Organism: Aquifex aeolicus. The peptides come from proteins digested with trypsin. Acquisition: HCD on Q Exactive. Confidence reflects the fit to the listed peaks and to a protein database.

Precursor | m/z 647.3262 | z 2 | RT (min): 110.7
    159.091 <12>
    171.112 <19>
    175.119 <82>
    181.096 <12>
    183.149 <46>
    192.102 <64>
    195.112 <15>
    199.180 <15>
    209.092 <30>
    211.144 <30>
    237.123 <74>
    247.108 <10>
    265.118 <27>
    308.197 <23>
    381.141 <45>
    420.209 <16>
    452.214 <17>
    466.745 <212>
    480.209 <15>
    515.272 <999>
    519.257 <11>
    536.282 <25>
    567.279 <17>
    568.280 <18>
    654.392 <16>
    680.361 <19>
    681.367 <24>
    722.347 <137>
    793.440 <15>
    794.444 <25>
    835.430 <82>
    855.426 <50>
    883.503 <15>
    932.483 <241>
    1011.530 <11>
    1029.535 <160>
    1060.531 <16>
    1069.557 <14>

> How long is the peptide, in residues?
Residue count: 11.

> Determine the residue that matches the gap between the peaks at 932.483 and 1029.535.
Subtraction gives 97.052, which matches the residue mass of proline (P) (97.053).

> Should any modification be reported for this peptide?
No, nothing to report.

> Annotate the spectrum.
y(1) +R 175.119, y(4) +FVD 536.282, y(6) +GE 722.347, y(7) +I 835.430, y(8) +P 932.483, y(8)++ 466.745, y(9) +P 1029.535, y(9)++ 515.272, b(2) +YT 265.118, y(4)-NH3 519.257, y(9)-H2O 1011.530, b(2)-H2O 247.108, a(2) 237.123, internal IG 171.112, internal PI-CO 183.149, internal PP 195.112, internal PI 211.144, internal PPI 308.197

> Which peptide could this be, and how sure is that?
YTPPIGEFVDR, probability 0.99

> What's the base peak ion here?
The annotation at m/z 515.272 is y(9)++, which stands for the last 9 residues (PPIGEFVDR), charge 2+.

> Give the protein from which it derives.
Metallophosphoesterase TT1561-like domain-containing protein (aq_1956, O67769), residues 181 to 191.